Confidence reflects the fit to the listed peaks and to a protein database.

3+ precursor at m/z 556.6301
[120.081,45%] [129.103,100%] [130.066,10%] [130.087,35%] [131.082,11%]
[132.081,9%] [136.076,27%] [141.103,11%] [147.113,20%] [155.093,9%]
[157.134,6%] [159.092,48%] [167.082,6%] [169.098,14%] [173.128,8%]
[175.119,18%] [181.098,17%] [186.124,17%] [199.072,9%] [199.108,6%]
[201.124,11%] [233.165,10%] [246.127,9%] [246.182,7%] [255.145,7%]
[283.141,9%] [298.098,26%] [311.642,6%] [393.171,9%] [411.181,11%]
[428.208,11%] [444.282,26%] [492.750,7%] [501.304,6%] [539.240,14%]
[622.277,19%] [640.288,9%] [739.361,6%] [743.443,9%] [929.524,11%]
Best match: HC[Carbamidomethyl]LQTVWNK[Carbamidomethyl]PTVK - likely
Explained peaks: y(1)-H2O 129.10; y(1)-NH3 130.09; y(1) 147.11; Imm-W 159.09; y(2) 246.18; b(2) 298.10; b(5)-H2O 2+ 311.64; b(3)-H2O 393.17; b(3) 411.18; y(4) 444.28; b(4) 539.24; b(5)-H2O 622.28; b(5) 640.29; b(6) 739.36; y(6) 743.44; y(7) 929.52

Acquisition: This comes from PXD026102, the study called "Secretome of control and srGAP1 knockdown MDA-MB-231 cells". Species sampled: Homo sapiens. Sample details: strain: MDA-MB-231; material: conditioned medium (secretome); health: breast cancer; time: 48 h conditioning. Protein cleavage by trypsin. The instrument used was Q Exactive HF.